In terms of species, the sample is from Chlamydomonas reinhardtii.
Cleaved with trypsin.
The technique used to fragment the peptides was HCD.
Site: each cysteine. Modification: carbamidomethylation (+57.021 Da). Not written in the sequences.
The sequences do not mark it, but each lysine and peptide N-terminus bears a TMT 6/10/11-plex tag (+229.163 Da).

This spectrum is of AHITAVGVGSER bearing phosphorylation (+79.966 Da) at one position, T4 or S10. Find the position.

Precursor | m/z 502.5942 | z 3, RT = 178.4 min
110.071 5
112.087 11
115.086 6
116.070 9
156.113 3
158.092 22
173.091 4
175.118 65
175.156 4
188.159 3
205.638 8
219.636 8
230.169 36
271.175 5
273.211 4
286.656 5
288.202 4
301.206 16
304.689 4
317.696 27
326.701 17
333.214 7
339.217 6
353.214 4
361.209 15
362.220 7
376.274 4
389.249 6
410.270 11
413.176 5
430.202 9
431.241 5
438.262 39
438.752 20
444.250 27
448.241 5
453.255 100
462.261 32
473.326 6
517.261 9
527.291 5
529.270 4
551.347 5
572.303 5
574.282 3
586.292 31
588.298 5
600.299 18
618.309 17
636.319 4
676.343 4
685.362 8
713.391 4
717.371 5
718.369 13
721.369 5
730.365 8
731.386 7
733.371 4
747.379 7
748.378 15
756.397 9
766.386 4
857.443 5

b4 2+ at 326.701 and b5 2+ at 362.220: consistent with S10, not with T4. Modification site S10, peptide AHITAVGVGS[Phospho]ER.

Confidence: 99%
Fragment matches: {"immonium H": 110.071, "immonium R-NH3": 112.087, "y1-NH3": 158.092, "y1": 175.118, "b2 2+": 219.636, "tag ion": 230.169, "a1": 273.211, "b1": 301.206, "b4-H2O 2+": 317.696, "b4 2+": 326.701, "b5-H2O 2+": 353.214, "b5 2+": 362.220, "a2": 410.270, "y4-H3PO4": 430.202, "b2": 438.262, "y5-H3PO4": 529.270, "b3": 551.347, "y6-H3PO4": 586.292, "y7-H3PO4": 685.362, "y8-H3PO4": 756.397, "y9-H3PO4": 857.443}